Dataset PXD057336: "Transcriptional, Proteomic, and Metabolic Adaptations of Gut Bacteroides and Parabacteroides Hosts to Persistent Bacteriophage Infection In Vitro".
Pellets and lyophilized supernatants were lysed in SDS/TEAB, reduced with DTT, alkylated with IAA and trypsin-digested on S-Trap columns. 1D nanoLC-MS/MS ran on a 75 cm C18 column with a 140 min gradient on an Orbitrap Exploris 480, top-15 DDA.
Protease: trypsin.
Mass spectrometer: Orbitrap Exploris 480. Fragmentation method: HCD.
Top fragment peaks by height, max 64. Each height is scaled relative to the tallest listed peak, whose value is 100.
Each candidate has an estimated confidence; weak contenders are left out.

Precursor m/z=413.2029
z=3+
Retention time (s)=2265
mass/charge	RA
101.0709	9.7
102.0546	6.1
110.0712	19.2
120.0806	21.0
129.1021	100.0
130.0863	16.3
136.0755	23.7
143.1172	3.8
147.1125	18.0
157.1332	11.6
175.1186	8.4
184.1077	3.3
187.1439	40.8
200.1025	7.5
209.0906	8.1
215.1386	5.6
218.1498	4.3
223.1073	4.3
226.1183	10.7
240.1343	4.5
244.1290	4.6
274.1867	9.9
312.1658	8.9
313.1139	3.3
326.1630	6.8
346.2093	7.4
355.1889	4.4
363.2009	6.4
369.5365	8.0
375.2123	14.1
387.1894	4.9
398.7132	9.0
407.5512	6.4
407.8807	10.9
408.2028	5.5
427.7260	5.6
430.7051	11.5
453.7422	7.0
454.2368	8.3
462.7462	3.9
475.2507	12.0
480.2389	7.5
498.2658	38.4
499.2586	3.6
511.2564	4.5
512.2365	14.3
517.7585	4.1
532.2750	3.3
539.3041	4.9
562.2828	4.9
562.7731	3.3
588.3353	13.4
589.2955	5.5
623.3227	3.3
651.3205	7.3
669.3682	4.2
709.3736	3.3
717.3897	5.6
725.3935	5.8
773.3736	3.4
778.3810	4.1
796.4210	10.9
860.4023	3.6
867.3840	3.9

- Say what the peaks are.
  175.1186 -> y1 +R, 539.3041 -> y4 +HNI, 773.3736 -> y6 +SM[Oxidation], 387.1894 -> y6++, 860.4023 -> y7 +S, 430.7051 -> y7++, 512.2365 -> y8++ +Y, 215.1386 -> b2 +TL, 709.3736 -> y6-CH4SO, 355.1889 -> y6-CH4SO++, 480.2389 -> y8-CH4SO++, 187.1439 -> a2, 110.0712 -> H immonium, 136.0755 -> Y immonium

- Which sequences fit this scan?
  {"TLYSSM[Oxidation]HNIR": "high"}
Looks chimeric with: DKAQAHIEAGAK (3+), giving 147.1125 -> y1, 218.1498 -> y2, 244.1290 -> b2, 346.2093 -> y4, 475.2507 -> y5, 588.3353 -> y6, 651.3205 -> b6, 725.3935 -> y7